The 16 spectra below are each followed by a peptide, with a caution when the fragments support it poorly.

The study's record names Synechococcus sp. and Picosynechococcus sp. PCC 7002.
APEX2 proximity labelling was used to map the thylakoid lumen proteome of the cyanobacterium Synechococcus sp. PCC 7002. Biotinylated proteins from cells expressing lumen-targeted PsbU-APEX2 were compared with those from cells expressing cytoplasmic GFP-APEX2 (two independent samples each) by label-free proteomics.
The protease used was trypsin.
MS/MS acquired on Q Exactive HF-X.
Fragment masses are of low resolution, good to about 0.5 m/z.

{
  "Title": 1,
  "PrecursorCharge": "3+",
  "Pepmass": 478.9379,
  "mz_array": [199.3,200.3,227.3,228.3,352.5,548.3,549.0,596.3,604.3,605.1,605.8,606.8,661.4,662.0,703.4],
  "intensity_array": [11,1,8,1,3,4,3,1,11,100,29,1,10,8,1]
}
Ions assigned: 199.3: a2, 227.3: b2, 352.5: y5++, 548.3: y8++, 605.1: y9++, 661.4: y10++, 703.4: y5
Best hit: LLLNYDWELKK, highly likely
Precursor error: +0.0 ppm; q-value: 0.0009; Precursor neutral mass: 1433.792 Da

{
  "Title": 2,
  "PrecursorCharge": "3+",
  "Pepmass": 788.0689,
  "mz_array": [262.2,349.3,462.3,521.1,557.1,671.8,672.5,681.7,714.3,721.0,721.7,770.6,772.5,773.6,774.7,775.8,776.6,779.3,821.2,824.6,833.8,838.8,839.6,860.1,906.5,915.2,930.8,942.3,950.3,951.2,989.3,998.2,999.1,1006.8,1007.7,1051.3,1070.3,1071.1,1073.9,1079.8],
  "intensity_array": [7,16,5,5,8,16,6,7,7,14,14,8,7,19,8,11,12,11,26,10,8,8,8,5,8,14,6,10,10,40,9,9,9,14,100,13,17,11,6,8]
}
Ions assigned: 262.2: y2, 349.3: y3, 462.3: y4, 521.1: b11++, 557.1: b12++, 671.8: b14++, 833.8: b17++, 860.1: y17-H2O++, 906.5: y8, 951.2: b19++, 1007.7: b20++, 1051.3: b21++, 1079.8: b22++
Best hit: IQTSPVTATAAAETNPLYAISGW, about even
Precursor neutral mass: 2361.185 Da

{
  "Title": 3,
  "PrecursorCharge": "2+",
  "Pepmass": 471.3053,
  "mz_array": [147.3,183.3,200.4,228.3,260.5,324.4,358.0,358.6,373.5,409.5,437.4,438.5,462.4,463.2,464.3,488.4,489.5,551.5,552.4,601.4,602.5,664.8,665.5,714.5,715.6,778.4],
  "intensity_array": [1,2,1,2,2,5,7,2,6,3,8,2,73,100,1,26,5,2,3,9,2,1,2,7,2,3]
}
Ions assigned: 147.3: y1, 324.4: b3-NH3, 358.0: y6++, 373.5: y3, 437.4: b4-NH3, 438.5: b4-NH3 13C, 462.4: parent-H2O++, 488.4: y4, 489.5: y4 13C, 552.4: b5-NH3, 601.4: y5, 602.5: y5 13C, 714.5: y6, 715.6: y6 13C
Best hit: QVLLDLLK, almost certain
Precursor error: +0.3 ppm; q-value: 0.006; Precursor neutral mass: 940.596 Da

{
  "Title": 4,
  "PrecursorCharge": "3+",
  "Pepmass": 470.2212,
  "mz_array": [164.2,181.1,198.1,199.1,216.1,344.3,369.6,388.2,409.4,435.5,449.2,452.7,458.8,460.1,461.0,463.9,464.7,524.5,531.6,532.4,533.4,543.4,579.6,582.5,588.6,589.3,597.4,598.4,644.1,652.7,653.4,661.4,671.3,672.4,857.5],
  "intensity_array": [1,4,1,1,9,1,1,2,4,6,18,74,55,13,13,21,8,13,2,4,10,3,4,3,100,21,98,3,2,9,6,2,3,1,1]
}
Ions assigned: 216.1: b2, 409.4: y3, 460.1: y7-H2O++ or y7-NH3++, 524.5: y4, 533.4: y8++, 582.5: b9++, 588.6: y9-H2O++, 597.4: y9++, 652.7: y10-H2O++ or y10-NH3++, 671.3: y5, 672.4: y5 13C
Best hit: SQQEQHFDYVK, almost certain
Precursor error: -0.1 ppm; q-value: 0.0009; Precursor neutral mass: 1407.642 Da

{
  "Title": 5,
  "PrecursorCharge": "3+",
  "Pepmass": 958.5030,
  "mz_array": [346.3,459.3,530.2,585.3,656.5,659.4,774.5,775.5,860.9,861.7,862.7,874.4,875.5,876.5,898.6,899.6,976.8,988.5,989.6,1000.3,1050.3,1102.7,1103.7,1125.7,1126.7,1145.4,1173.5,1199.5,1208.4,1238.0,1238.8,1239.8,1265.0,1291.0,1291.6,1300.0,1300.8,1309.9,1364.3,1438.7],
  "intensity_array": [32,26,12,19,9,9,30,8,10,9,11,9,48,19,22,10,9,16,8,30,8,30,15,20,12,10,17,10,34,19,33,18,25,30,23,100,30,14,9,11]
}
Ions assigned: 346.3: y3, 459.3: y4, 585.3: b5, 656.5: b6, 659.4: y6, 774.5: y7, 775.5: y7 13C, 875.5: y8, 876.5: y8 13C, 898.6: b8, 899.6: b8 13C, 988.5: y9, 989.6: y9 13C, 1000.3: b18++, 1102.7: y10, 1103.7: y10 13C, 1125.7: b10, 1126.7: b10 13C, 1145.4: y21++, 1208.4: b22++, 1238.8: b11, 1239.8: b11 13C, 1265.0: b23++, 1291.0: y24-H2O++ or b24-H2O++, 1300.0: y24++, 1309.9: b12
Best hit: FQPLVAEINLLAEDFANLTDEALAQK, almost certain
Precursor error: +0.5 ppm; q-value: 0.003; Precursor neutral mass: 2872.487 Da

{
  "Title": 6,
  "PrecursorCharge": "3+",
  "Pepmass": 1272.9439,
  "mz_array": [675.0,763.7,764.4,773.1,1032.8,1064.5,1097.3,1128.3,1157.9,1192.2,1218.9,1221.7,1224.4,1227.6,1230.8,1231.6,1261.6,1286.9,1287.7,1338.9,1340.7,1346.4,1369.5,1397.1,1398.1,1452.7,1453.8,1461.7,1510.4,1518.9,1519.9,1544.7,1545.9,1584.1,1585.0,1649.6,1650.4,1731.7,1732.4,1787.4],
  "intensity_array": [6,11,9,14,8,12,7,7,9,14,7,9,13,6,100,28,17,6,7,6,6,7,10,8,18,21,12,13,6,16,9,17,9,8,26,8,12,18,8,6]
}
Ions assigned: 773.1: y12++, 1032.8: y16++, 1064.5: b9-NH3, 1097.3: y17++, 1221.7: y20-H2O++, 1224.4: b30+++ or y30-H2O+++, 1230.8: y20++, 1452.7: y24-NH3++ or y24-H2O++, 1461.7: y24++, 1518.9: y25++, 1544.7: y12, 1545.9: y12 13C, 1584.1: y26++, 1649.6: y27++, 1731.7: y28++
Best hit: QVQYMMDQGYIPGIEFEKDPTPELHHWTLWK, highly likely
Precursor error: -0.5 ppm; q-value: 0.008; Precursor neutral mass: 3815.810 Da

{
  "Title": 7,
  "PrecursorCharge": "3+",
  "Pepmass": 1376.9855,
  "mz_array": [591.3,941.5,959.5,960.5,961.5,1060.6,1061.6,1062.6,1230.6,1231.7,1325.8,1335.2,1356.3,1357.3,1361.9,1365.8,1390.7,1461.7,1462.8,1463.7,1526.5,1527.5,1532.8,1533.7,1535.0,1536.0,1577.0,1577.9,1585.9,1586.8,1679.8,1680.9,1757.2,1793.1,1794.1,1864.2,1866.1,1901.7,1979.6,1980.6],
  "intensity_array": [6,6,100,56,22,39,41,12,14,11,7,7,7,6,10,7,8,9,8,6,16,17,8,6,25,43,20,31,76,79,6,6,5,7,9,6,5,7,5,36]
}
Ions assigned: 591.3: y5, 959.5: y9 or b9, 1060.6: y10, 1061.6: y20++, 1230.6: y12, 1231.7: y12 13C, 1325.8: b25-H2O++, 1390.7: y13, 1461.7: y14, 1462.8: y14 13C, 1526.5: b29-H2O++, 1527.5: y29-H2O++, 1532.8: y15, 1535.0: b29++, 1577.0: b30-H2O++ or y30-H2O++, 1585.9: y30++ or b30++
Best hit: SMGVEDPDKVYEAEELASGETVLFAAC(cam)GITPGTLMEGVR, highly likely
Precursor error: -0.7 ppm; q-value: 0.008; Precursor neutral mass: 4127.935 Da

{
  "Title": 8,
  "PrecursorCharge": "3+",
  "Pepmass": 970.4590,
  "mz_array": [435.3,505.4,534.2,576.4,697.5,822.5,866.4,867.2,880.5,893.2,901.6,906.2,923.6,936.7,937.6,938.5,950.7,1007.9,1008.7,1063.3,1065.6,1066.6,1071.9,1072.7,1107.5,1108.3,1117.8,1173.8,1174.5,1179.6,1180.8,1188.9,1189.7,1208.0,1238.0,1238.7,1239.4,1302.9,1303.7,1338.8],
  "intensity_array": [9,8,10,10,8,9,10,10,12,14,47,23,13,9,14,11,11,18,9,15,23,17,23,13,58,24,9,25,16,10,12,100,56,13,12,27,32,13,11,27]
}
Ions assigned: 435.3: b4, 505.4: y4, 534.2: b5, 576.4: y5, 697.5: b6, 822.5: y7, 866.4: b15++, 937.6: y8, 1007.9: y17++, 1065.6: y9, 1066.6: y9 13C, 1071.9: y18++, 1107.5: y19++, 1117.8: b19++, 1179.6: y20-H2O++, 1188.9: y20++, 1238.0: y21++, 1302.9: y22++
Best hit: AYAEVYAQDDSNEKFIQDFVAAWTK, almost certain
Precursor error: -0.1 ppm; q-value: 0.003; Precursor neutral mass: 2908.355 Da

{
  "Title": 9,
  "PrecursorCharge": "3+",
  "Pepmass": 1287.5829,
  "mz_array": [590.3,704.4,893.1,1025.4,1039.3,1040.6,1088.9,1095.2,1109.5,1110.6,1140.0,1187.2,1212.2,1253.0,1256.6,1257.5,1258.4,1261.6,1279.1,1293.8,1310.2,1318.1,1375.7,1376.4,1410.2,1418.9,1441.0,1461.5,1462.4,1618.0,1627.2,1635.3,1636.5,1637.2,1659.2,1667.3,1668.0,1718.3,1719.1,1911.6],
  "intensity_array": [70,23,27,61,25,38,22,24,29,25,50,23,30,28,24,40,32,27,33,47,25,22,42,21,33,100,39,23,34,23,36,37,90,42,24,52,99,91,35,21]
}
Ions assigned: 590.3: y5, 1025.4: b10, 1088.9: b20-H2O++ or b20-NH3++, 1109.5: y10, 1110.6: y10 13C, 1293.8: y24++, 1310.2: b25-H2O++, 1418.9: y26++, 1441.0: b28++, 1461.5: b14, 1627.2: b31-H2O++, 1636.5: b31++, 1667.3: y31++, 1668.0: y16
Best hit: VTLITPDGEVSYDAPDDEYILDSAGDAGYDLPASC(cam)R, about even
Precursor neutral mass: 3859.727 Da

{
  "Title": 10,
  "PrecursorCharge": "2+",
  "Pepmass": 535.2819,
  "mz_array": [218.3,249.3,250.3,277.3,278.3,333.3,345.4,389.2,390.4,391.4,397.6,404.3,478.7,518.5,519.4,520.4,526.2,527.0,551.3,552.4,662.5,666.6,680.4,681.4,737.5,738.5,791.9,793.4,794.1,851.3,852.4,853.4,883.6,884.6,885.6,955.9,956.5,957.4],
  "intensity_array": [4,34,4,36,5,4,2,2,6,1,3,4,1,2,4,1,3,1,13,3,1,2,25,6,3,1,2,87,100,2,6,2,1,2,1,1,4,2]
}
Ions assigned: 218.3: y2, 249.3: a2, 277.3: b2, 390.4: b3, 391.4: b3 13C, 397.6: y7++, 519.4: b4, 520.4: b4 13C, 551.3: y5, 552.4: y5 13C, 680.4: y6, 681.4: y6 13C, 793.4: y7, 852.4: b7, 853.4: b7 13C
Best hit: FELEGIYAK, less likely; or FLEEGIYAK, less likely
Precursor neutral mass: 1068.549 Da

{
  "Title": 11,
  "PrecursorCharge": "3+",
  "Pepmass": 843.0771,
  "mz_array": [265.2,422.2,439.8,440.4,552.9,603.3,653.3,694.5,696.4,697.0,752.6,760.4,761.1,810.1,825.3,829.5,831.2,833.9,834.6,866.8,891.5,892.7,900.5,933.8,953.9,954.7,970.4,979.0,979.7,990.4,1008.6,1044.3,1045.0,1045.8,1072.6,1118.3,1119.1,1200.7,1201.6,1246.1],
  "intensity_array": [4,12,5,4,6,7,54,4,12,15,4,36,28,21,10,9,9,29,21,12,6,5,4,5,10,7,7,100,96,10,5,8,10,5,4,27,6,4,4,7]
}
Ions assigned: 265.2: a2, 422.2: b3-H2O, 440.4: b3, 603.3: y7, 653.3: y19+++, 696.4: y14++, 760.4: y15++, 810.1: y16++, 866.8: y17++, 891.5: b7-H2O, 953.9: b16-H2O++, 979.0: y19++, 990.4: b8-H2O, 1008.6: b8, 1045.0: y20++, 1118.3: y21++
Best hit: EYFMPQIVKPEDEGNFAIAGSGK, highly likely
Precursor error: -0.2 ppm; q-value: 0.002; Precursor neutral mass: 2526.209 Da

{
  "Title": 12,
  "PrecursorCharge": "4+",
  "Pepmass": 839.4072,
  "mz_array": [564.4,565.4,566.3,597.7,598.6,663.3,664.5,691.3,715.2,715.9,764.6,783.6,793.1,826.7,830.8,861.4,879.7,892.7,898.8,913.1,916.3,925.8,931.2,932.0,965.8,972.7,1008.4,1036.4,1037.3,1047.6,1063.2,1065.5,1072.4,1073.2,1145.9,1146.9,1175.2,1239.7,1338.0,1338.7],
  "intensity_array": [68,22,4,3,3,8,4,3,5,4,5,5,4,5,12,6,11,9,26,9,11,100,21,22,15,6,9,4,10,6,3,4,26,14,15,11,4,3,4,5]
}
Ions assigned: 564.4: y4, 565.4: y4 13C, 764.6: y6, 879.7: y7, 898.8: b16-H2O++, 931.2: b25+++, 965.8: b9, 1008.4: y8 or y26+++, 1047.6: y9-H2O, 1063.2: b19-H2O++, 1065.5: y9, 1072.4: b19++, 1145.9: b20++
Best hit: KGFYALVDAIIDSKEYEEAFGEDTVPYER, highly likely
Precursor error: +0.5 ppm; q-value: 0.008; Precursor neutral mass: 3353.600 Da

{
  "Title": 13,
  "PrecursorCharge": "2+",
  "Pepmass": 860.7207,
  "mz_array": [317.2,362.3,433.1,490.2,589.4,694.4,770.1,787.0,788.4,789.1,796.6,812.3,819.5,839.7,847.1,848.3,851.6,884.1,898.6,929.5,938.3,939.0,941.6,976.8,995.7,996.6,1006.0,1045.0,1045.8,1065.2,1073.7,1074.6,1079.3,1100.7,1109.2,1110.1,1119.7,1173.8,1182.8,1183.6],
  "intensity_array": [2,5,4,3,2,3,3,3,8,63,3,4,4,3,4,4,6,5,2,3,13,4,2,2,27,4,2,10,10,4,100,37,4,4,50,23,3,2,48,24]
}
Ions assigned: no ion series assigned
Best hit: no peptide assigned
Precursor neutral mass: 1719.427 Da

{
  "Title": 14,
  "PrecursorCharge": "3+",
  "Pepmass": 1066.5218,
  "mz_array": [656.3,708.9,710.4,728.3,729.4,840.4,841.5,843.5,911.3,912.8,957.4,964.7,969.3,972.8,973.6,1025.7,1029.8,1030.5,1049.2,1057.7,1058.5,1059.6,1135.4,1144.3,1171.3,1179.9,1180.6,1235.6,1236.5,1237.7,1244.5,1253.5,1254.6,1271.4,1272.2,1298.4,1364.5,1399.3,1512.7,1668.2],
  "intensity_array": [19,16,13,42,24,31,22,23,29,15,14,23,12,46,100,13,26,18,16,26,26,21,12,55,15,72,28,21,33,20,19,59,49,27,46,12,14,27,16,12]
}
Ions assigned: 656.3: b6, 710.4: y6-H2O or b7-NH3, 728.3: y6, 729.4: y6 13C, 840.4: b8, 843.5: y7, 911.3: b9, 957.4: y8, 972.8: y18++, 1025.7: b10, 1029.8: y19++, 1144.3: y21++, 1179.9: y22++, 1235.6: b24++ or b12-H2O, 1236.5: y23++, 1244.5: y10, 1253.5: b12, 1254.6: b12 13C, 1271.4: y24++, 1298.4: y11-NH3, 1512.7: y14-H2O or b29++
Best hit: DLDQAIALANDIPFGLGASAWTNDPAEQQR, highly likely
Precursor error: +0.3 ppm; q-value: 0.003; Precursor neutral mass: 3196.544 Da

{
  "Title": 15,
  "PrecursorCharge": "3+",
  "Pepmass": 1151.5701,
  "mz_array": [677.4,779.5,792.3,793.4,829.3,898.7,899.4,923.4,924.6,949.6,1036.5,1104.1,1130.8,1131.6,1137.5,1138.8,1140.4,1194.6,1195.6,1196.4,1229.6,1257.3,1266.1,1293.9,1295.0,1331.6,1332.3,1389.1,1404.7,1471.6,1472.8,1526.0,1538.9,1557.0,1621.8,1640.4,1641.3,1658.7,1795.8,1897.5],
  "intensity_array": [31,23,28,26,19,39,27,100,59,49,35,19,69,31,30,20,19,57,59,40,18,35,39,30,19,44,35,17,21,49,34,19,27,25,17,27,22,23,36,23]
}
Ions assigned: 677.4: y5, 792.3: y6, 829.3: b14++, 898.7: y15++, 923.4: y7, 924.6: y7 13C, 1036.5: y8, 1137.5: y9, 1194.6: y10, 1229.6: b10, 1266.1: b22++, 1293.9: y11, 1295.0: y11 13C, 1331.6: b23++, 1389.1: b24++, 1538.9: b13-H2O, 1557.0: b13, 1795.8: y15
Best hit: EKIEEPYIQVDVITPEEFVGTIMDLC(cam)QTR, highly likely
Precursor error: -0.2 ppm; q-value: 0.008; Precursor neutral mass: 3451.688 Da

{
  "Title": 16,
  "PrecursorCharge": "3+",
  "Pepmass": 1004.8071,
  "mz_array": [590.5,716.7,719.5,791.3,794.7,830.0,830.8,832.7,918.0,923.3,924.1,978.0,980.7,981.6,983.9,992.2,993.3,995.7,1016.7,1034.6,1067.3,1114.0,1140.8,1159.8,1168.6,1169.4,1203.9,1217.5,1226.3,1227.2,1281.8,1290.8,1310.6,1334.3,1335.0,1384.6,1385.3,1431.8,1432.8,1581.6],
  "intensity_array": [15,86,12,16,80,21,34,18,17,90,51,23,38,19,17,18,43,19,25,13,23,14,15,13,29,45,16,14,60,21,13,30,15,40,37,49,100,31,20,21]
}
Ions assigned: 590.5: y5, 716.7: y12++, 719.5: y6, 791.3: b14++, 794.7: y13++, 830.0: y14++, 923.3: y15++, 980.7: y16++, 1034.6: b18++, 1168.6: b11 or y20++, 1226.3: y21++, 1281.8: y22-H2O++, 1290.8: y22++, 1310.6: b23-NH3++ or b23-H2O++, 1334.3: y23++, 1384.6: y24++, 1431.8: y12, 1432.8: y12 13C, 1581.6: b14
Best hit: MITSEDGM(ox)TADWARPPYELLETISNR, almost certain
Precursor error: -0.3 ppm; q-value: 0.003; Precursor neutral mass: 3011.399 Da